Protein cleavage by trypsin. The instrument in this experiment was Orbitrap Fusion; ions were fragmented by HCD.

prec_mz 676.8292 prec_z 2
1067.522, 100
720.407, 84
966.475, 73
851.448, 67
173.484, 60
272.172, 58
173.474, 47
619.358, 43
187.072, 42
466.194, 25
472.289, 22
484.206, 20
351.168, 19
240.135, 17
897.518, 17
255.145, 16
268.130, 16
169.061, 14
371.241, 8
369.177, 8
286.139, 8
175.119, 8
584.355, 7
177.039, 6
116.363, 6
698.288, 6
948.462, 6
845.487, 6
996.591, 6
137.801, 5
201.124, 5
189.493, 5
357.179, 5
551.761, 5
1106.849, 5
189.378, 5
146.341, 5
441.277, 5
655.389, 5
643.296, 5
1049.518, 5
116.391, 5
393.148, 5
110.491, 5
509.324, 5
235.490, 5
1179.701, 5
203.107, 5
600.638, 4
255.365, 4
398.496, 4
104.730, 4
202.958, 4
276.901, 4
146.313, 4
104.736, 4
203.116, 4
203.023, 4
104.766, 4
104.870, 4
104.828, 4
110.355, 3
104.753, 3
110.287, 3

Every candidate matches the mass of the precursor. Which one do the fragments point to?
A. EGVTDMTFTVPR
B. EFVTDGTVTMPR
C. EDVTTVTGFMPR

A, namely EGVTDMTFTVPR. b and y ion matches: 11 for A, 2 for B and 2 for C.

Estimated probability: 99%
Labelled peaks: y1 (175.119), y2 (272.172), y3 (371.241), y4 (472.289), y5 (619.358), y6 (720.407), y7 (851.448), y8 (966.475), y9 (1067.522), b2 (187.072), b3 (286.139), y2-17 (255.145), y8-18 (948.462), y9-18 (1049.518), b2-18 (169.061), b3-18 (268.130), b4-18 (369.177), b5-18 (484.206), int. VT (201.124)